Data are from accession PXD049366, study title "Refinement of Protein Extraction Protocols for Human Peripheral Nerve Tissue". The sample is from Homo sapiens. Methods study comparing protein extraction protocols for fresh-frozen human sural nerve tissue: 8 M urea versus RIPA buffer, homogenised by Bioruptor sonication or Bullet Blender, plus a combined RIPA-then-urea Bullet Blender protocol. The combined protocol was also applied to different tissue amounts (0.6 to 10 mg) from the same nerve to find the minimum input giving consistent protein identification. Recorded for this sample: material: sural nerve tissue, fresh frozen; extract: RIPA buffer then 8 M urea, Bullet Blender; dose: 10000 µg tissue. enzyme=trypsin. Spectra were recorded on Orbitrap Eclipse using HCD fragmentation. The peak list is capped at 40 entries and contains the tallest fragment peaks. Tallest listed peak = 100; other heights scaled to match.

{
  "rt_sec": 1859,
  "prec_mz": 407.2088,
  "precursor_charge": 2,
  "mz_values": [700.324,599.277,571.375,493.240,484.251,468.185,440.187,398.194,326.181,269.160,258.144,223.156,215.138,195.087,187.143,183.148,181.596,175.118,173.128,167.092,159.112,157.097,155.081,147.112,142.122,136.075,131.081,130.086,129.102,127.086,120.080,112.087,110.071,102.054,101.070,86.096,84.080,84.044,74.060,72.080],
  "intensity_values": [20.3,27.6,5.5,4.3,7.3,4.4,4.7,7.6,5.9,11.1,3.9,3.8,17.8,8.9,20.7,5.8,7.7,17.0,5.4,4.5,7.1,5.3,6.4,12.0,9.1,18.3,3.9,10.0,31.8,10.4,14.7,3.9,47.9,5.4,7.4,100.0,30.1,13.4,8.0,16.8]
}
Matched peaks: 74.06 = Imm-T | 86.10 = Imm-L/I | 110.07 = Imm-H | 167.09 = internal GH-CO | 187.14 = a2+ | 195.09 = internal GH | 215.14 = b2+ | 269.16 = y2+ | 326.18 = y3+ | 484.25 = y5+ | 599.28 = y6+ | 700.32 = y7+
Matches:
* ITDSAGHI (high)
Modifications: none
Molecular formula: C34H56N10O13
Theoretical neutral mass: 812.4028 Da
Bond coverage: 5 of 7
From protein: Transmembrane emp24 domain-containing protein 10 (TMED10, P49755)
Position in protein: 76-83
Species: Homo sapiens
Observed mass: 812.403 Da
Peptide ends: one end was not made by the enzyme
Order taken from the database: S4-A5, H7-I8